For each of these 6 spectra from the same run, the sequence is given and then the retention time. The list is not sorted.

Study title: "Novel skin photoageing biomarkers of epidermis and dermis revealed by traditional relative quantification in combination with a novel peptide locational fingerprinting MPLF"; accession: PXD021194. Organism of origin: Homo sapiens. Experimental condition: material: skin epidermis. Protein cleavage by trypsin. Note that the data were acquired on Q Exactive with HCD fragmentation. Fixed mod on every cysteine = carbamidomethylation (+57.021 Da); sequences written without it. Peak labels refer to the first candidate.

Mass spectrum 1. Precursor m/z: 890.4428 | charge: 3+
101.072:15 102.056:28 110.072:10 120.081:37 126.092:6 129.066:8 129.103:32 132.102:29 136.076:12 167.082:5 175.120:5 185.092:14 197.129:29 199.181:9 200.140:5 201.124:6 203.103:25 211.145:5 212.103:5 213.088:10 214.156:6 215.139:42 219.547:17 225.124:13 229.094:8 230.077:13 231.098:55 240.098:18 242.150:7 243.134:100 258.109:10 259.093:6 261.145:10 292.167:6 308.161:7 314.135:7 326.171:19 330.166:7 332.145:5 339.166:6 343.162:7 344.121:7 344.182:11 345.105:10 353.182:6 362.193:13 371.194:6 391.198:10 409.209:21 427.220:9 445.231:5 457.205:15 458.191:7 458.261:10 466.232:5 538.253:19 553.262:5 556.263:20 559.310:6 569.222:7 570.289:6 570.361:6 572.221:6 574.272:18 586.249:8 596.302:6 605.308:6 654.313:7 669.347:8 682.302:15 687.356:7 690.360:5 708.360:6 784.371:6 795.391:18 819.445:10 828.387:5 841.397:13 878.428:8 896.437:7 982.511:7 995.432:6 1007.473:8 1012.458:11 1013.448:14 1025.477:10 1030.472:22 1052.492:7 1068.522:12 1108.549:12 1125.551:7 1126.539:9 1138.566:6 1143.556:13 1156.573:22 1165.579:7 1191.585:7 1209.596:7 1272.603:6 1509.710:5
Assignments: immonium Q (101.072); a1+ (102.056); y1+ (132.102); immonium Y (136.076); a2+ (215.139); b2-H2O+ (225.124); b2+ (243.134); y2+ (261.145); int. TTE-H2O (314.135); b3-H2O+ (326.171); int. SEI (330.166); int. TTE (332.145); int. IDN (343.162); int. DNN (344.121); b3+ (344.182); int. IEQ-H2O (353.182); y3+ (362.193); int. IEQ (371.194); b4-H2O+ (427.220); b4+ (445.231); int. IDNN (457.205); int. KSEI (458.261); int. SSYK (466.232); b5-H2O+ (556.263); b5+ (574.272); b6-H2O+ (669.347); b6+ (687.356); y12-H2O++ (690.360); b7-H2O+ (784.371); y7+ (819.445); y8+ (982.511); b9-H2O+ (1012.458); b9-NH3+ (1013.448); b9+ (1030.472); b10-H2O+ (1125.551); b10-NH3+ (1126.539); y10-H2O+ (1138.566); b10+ (1143.556); y10+ (1156.573); b11+ (1272.603)
Candidates: {"ELTTEIDNNIEQISSYKSEITEL": "99%"}
Recorded at 81.3 min

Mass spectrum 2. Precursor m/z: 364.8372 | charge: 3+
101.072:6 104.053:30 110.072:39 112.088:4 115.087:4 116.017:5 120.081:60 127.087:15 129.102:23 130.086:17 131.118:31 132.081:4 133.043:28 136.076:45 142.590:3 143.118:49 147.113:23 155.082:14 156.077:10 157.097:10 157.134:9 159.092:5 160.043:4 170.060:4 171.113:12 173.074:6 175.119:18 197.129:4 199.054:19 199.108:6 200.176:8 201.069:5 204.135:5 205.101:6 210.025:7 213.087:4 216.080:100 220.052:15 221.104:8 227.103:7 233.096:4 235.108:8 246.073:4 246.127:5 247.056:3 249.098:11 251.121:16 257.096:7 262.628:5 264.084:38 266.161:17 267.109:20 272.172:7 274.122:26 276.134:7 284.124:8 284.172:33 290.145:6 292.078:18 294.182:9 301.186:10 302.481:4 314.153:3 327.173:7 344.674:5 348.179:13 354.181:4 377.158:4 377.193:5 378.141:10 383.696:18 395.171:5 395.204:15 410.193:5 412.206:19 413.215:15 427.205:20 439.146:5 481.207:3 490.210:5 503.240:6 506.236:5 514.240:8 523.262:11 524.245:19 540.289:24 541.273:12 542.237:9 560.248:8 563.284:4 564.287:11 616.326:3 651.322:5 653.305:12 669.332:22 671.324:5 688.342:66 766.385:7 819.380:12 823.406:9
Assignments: immonium Q (101.072); immonium M (104.053); immonium H (110.072); immonium F (120.081); y1-H2O+ (129.102); y1-NH3+ (130.086); immonium C(cam) (133.043); y2++ (142.590); y1+ (147.113); a2+ (246.127); y4-NH3++ (262.628); y2-H2O+ (266.161); b2+ (274.122); y2+ (284.172); y5++ (344.674); y3-H2O+ (395.204); y6++ (410.193); y3+ (413.215); int. CMF (439.146); y7-H2O++ (481.207); y7++ (490.210); y4-H2O+ (523.262); y4-NH3+ (524.245); y4+ (541.273); int. FQEH (542.237); y5+ (688.342); y6+ (819.380)
Candidates: {"LCMFQEHK": "99%"}
Recorded at 18.7 min

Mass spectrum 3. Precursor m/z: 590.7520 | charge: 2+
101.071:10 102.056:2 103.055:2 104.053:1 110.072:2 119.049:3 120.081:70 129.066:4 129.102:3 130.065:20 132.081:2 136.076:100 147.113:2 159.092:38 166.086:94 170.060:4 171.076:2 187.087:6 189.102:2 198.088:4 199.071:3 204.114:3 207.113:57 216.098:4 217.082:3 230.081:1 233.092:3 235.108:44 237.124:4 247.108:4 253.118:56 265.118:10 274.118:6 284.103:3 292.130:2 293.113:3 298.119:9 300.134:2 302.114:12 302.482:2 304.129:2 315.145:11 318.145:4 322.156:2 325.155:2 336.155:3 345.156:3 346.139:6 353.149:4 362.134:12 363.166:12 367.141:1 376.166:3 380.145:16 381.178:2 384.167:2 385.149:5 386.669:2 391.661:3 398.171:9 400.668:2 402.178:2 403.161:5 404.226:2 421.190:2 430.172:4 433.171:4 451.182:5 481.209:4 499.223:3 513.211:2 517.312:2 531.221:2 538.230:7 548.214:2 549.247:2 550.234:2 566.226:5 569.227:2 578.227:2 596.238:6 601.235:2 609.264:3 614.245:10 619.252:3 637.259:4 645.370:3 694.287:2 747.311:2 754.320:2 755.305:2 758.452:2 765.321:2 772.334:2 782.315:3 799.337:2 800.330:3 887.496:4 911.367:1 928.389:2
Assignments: immonium Q (101.071); immonium F (120.081); immonium Y (136.076); immonium W (159.092); y1+ (166.086); int. QS-H2O (198.088); int. TD-H2O (199.071); a2+ (207.113); int. QS (216.098); int. TD (217.082); b2+ (235.108); int. YT-CO (237.124); int. YT-H2O (247.108); y2+ (253.118); int. YT (265.118); int. DW-CO (274.118); int. DW (302.114); int. WQ (315.145); int. AYT-H2O (318.145); int. AYT (336.155); int. YTD-H2O (362.134); y3-H2O+ (363.166); int. YTD (380.145); y3+ (381.178); int. WQS-H2O (384.167); int. TDW-H2O (385.149); b3+ (398.171); int. WQS (402.178); int. TDW (403.161); int. DWQ (430.172); int. AYTD (451.182); b4-H2O+ (481.209); b4+ (499.223); int. TDWQ (531.221); y4-H2O+ (549.247); y4-NH3+ (550.234); int. YTDW (566.226); b5-H2O+ (596.238); b5+ (614.245); y6-H2O+ (765.321); a6+ (772.334); b6-H2O+ (782.315); b6+ (800.330); b7-NH3+ (911.367); b7+ (928.389)
Candidates: {"YAYTDWQSF": "99%"}
Recorded at 75.6 min

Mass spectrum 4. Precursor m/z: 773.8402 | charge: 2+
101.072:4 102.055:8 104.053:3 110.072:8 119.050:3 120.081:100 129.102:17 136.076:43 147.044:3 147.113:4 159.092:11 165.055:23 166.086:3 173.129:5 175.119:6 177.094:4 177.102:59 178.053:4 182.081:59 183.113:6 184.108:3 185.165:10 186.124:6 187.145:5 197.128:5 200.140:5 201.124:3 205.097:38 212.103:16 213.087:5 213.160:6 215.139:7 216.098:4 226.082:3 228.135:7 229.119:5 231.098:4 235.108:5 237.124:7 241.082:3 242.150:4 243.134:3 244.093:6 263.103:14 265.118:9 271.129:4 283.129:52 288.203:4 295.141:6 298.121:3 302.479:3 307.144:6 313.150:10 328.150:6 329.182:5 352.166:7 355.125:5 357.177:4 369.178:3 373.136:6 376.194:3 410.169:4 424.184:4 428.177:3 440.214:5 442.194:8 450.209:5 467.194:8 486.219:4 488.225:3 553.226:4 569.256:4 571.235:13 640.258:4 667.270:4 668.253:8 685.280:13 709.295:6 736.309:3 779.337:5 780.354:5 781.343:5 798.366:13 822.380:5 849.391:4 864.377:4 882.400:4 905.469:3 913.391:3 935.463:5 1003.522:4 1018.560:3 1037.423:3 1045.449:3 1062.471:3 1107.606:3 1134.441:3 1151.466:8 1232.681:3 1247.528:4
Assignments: immonium E (102.055); immonium F (120.081); immonium Y (136.076); a2+ (177.102); y1+ (182.081); int. PN-CO (184.108); int. LT-CO (187.145); int. LT-H2O (197.128); int. NL-CO (200.140); b2+ (205.097); int. PN (212.103); int. DP (213.087); int. LT (215.139); int. NT (216.098); int. EN-H2O (226.082); int. NL (228.135); int. TE (231.098); int. FD-CO (235.108); int. EN (244.093); int. FD (263.103); y2-H2O+ (265.118); y2+ (283.129); int. PNT-H2O (295.141); int. PNT (313.150); int. NLT (329.182); b3+ (352.166); int. EEN-H2O (355.125); int. ENL (357.177); int. EEN (373.136); int. FFD (410.169); int. DPNT (428.177); int. PNTE (442.194); b4+ (467.194); int. EENL (486.219); int. PNTEE (571.235); int. PNTEEN (685.280); b7+ (779.337); b9+ (1037.423); y9-H2O+ (1062.471); b10-NH3+ (1134.441); b10+ (1151.466); b11-NH3+ (1247.528)
Candidates: {"GFFDPNTEENLTY": "99%"}
Recorded at 76.9 min

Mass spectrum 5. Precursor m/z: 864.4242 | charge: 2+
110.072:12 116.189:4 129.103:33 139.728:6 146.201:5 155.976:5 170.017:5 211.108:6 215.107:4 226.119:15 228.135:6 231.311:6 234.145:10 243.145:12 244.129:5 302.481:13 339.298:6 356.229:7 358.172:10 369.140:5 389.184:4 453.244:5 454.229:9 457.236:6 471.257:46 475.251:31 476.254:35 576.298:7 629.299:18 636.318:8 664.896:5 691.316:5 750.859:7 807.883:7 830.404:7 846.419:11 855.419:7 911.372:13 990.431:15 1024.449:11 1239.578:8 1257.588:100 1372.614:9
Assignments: immonium H (110.072); y1-H2O+ (129.103); b2-NH3+ (211.108); b2+ (228.135); y2+ (234.145); int. NK (243.145); int. KD (244.129); b3+ (356.229); int. NKD (358.172); b4-H2O+ (453.244); b4-NH3+ (454.229); b4+ (471.257); y12++ (629.299); y6+ (636.318); b13++ (691.316); y14++ (750.859); y15++ (807.883); y8+ (830.404); prec-H2O++ (855.419); y9+ (990.431); y12-H2O+ (1239.578); y12+ (1257.588); y13+ (1372.614)
Candidates: {"INKDPGLCGHSSDISK": "99%"}
Recorded at 14.0 min

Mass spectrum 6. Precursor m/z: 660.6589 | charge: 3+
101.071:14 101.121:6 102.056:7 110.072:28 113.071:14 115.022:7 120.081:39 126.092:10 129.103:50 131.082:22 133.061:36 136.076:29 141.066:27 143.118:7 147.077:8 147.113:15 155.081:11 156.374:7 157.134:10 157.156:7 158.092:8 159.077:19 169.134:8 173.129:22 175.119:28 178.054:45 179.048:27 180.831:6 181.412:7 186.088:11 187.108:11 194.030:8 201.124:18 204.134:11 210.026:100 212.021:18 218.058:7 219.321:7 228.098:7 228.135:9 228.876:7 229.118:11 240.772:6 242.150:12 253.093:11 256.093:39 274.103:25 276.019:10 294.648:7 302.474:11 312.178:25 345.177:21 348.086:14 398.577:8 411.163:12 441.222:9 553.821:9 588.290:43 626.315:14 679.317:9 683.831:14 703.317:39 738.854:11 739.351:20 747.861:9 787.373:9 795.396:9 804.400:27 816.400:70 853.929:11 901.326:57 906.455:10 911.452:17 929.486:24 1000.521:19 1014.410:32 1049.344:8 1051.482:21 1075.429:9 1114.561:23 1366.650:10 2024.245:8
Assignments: immonium Q (101.071); immonium E (102.056); immonium H (110.072); immonium F (120.081); a2+ (131.082); b2-H2O+ (141.066); y1-NH3+ (158.092); b2+ (159.077); y1+ (175.119); int. NA (186.088); int. LD-CO (201.124); int. LD (229.118); int. LQ (242.150); int. DH (253.093); b3-H2O+ (256.093); b3+ (274.103); y4++ (294.648); y2+ (312.178); y3+ (441.222); y4+ (588.290); y10++ (626.315); y11++ (683.831); y5+ (703.317); y12-H2O++ (738.854); y12-NH3++ (739.351); y12++ (747.861); y13-H2O++ (795.396); y13++ (804.400); y6+ (816.400); y14++ (853.929); y15++ (911.452); y7+ (929.486); y8+ (1000.521); b10+ (1051.482); y9+ (1114.561); y11+ (1366.650)
Candidates: {"GTDVLQDHNAILDFEHR": "99%"}
Recorded at 54.6 min